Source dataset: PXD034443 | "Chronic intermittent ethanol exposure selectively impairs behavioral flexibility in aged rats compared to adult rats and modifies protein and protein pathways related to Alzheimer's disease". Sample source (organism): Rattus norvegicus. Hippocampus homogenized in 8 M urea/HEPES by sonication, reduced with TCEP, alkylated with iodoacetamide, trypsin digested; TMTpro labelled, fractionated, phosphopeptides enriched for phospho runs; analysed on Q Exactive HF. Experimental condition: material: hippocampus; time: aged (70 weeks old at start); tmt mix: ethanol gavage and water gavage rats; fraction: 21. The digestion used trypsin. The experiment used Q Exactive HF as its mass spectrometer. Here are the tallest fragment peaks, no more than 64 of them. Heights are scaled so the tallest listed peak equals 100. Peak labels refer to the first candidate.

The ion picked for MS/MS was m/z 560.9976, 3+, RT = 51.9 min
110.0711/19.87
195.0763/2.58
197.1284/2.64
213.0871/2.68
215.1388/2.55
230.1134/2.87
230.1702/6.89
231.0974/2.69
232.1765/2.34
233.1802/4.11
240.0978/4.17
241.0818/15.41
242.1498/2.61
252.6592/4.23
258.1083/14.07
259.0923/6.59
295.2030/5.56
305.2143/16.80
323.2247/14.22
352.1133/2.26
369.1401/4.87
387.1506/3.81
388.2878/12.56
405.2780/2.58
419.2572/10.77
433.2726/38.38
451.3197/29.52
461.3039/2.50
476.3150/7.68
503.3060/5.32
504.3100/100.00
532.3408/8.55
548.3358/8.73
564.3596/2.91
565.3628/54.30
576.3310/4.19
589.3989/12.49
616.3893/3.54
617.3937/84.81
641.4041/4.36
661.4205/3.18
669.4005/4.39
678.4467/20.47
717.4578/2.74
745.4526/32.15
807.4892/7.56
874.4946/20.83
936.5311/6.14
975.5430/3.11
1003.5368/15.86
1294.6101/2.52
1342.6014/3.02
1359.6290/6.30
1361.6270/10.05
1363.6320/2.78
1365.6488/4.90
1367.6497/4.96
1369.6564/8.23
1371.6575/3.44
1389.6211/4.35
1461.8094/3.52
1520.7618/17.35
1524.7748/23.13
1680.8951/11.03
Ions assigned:
451.32 → y1
565.36 → y2
678.45 → y3
807.49 → y4
936.53 → y5
433.27 → b1
504.31 → b2
617.39 → b3
745.45 → b4
874.49 → b5
1003.54 → b6
548.34 → y2-NH3
661.42 → y3-NH3
405.28 → a1
476.32 → a2
589.40 → a3
717.46 → a4
975.54 → a6
230.11 → int(QE-CO)
231.10 → int(EE-CO)
240.10 → int(QE-H2O)
241.08 → int(EE-H2O)
242.15 → int(IQ)
258.11 → int(QE)
259.09 → int(EE)
369.14 → int(QEE-H2O)
387.15 → int(QEE)
305.21 → cleaved tag
Putative IDs: {"[TMTpro]-QAIQEELNK[TMTpro]": "very strong, 99%"}
Formula: C61[13C]14H127N15[15N]4O23
Monoisotopic mass: 1679.9703 Da
Error: +0.4 ppm
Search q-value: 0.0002
Protein: Serine/threonine-protein kinase MRCK alpha (Cdc42bpa, O54874)
Species: Rattus norvegicus
Neutral mass: 1679.971 Da